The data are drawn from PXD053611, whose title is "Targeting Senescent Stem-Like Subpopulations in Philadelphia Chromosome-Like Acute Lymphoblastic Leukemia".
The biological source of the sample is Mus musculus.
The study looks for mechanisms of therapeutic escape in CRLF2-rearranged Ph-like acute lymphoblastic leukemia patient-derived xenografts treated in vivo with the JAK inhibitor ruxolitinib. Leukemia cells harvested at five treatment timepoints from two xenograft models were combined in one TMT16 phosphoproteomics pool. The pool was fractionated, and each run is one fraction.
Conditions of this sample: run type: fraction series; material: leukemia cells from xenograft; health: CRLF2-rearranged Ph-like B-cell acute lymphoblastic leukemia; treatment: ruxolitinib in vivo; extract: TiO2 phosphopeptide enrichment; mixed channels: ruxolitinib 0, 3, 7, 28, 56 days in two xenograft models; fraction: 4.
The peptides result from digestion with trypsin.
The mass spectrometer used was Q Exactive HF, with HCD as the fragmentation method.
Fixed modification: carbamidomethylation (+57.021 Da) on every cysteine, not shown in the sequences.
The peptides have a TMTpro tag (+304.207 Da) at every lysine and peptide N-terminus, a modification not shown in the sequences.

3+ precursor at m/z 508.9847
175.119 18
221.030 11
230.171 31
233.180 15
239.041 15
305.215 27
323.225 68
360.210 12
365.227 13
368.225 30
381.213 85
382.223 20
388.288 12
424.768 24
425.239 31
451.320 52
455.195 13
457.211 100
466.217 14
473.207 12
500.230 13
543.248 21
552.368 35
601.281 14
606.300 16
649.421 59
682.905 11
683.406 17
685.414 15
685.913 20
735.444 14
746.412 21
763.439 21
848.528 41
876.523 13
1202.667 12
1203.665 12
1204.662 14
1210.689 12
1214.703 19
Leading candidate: RNSTIPTK 0.99
PTMs: only the fixed ones
Elemental formula: C54[13C]14H119N15[15N]4O19
Matched intensity: 30%
Cleavages seen: 4 of 7
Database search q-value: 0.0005
Residues whose order the peaks leave open: R1-T4
Ion assignments: intact tag 305.215 | b4 2+ 382.223 | y1 451.320 | y2 552.368 | y3 649.421 | a4 735.444 | b4-NH3 746.412 | b4 763.439 | a5 848.528 | b5 876.523